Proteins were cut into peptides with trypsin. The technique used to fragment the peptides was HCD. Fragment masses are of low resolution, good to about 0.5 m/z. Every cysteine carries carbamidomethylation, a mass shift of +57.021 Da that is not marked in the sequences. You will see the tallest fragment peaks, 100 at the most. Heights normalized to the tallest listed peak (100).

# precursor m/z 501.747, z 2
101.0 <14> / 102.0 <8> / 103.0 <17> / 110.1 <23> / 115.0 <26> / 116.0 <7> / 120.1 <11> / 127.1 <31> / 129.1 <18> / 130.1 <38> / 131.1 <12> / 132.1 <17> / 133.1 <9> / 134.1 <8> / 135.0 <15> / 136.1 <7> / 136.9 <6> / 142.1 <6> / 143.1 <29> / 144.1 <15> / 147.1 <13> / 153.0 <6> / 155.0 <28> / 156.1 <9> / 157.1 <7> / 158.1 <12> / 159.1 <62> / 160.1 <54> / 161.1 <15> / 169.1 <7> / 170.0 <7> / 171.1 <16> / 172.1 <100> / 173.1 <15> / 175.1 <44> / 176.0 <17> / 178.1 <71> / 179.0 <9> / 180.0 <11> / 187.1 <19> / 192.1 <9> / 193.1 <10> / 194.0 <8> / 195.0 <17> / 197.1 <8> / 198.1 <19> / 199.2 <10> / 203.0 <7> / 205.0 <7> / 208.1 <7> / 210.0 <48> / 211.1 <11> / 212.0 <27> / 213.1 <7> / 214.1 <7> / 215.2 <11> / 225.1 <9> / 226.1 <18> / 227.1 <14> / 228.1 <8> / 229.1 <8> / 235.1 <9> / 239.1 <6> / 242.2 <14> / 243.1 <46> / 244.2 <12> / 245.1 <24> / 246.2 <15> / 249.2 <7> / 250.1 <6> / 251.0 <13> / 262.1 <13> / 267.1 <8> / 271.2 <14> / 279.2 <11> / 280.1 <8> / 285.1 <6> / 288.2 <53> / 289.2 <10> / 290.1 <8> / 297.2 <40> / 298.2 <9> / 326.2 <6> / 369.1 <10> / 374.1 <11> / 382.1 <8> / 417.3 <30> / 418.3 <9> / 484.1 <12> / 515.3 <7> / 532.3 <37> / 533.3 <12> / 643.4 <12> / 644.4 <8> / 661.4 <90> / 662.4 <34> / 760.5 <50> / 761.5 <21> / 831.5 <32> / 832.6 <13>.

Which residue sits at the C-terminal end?
R = arginine.

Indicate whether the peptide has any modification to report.
None to report.

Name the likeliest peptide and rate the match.
GNAVEDELR - 99%

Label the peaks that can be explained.
175.1 is y1, 288.2 is y2, 417.3 is y3, 532.3 is y4, 661.4 is y5, 760.5 is y6, 831.5 is y7, 172.1 is b2, 243.1 is b3, 271.2 is y2-NH3, 515.3 is y4-NH3, 643.4 is y5-H2O, 155.0 is b2-NH3, 225.1 is b3-H2O, 226.1 is b3-NH3, 215.2 is a3, 418.3 is y3 13C, 533.3 is y4 13C, 662.4 is y5 13C, 761.5 is y6 13C, 832.6 is y7 13C

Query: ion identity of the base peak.
For m/z 172.1, the assignment is b2: the first 2 residues (GN), charge 1+.

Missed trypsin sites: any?
None.

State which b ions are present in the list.
b2 and b3.

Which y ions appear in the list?
y1, y2, y3, y4, y5, y6 and y7.